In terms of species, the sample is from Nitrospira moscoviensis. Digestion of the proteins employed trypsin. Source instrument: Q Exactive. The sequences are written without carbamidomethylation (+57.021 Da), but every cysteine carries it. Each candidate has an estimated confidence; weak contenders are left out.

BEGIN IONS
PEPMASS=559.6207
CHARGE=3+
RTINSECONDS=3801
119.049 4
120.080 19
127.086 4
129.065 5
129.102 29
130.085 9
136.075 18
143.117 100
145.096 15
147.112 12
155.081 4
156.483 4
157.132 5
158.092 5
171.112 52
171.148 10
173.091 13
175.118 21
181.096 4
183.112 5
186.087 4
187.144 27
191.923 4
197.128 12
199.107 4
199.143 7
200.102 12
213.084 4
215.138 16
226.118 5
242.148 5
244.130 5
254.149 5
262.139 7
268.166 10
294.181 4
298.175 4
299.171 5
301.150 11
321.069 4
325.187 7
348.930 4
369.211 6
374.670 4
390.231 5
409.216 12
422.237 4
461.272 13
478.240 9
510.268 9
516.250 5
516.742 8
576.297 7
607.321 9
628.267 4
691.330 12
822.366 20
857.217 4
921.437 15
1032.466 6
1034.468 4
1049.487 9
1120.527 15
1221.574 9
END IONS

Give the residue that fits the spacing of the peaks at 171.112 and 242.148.
For a gap of 71.036, the match is alanine (A), with residue mass 71.037.

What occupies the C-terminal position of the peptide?
Residue: lysine (K).

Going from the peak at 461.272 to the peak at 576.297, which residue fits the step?
With a residue mass of 115.027, aspartate (D) matches the gap of 115.025.

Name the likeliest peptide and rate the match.
GLATITAQVMDDAKDK [secure, 99%]

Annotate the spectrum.
* 147.112 = y1
* 262.139 = y2
* 390.231 = y3
* 461.272 = y4
* 576.297 = y5
* 691.330 = y6
* 822.366 = y7
* 921.437 = y8
* 1049.487 = y9
* 1120.527 = y10
* 1221.574 = y11
* 171.112 = b2
* 242.148 = b3
* 129.102 = y1-H2O
* 130.085 = y1-NH3
* 244.130 = y2-H2O
* 1032.466 = y9-NH3
* 516.250 = y9-H2O^2
* 516.742 = y9-NH3^2
* 325.187 = b4-H2O
* 143.117 = a2
* 145.096 = int(AT-CO)
* 155.081 = int(AT-H2O)
* 173.091 = int(AT)
* 187.144 = int(TI-CO)
* 197.128 = int(TI-H2O)
* 200.102 = int(AQ)
* 215.138 = int(TI)
* 299.171 = int(AQV)
* 301.150 = int(TAQ)

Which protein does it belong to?
Light-independent protochlorophyllide reductase subunit B-like C-terminal domain-containing protein (NITMOv2_0340, A0A0K2G743), residues 230 to 245.

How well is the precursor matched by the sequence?
The calculated m/z is 559.6223, so the error is -2.9 ppm.

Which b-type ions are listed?
b2 and b3.

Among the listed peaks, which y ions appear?
y1, y2, y3, y4, y5, y6, y7, y8, y9, y10 and y11.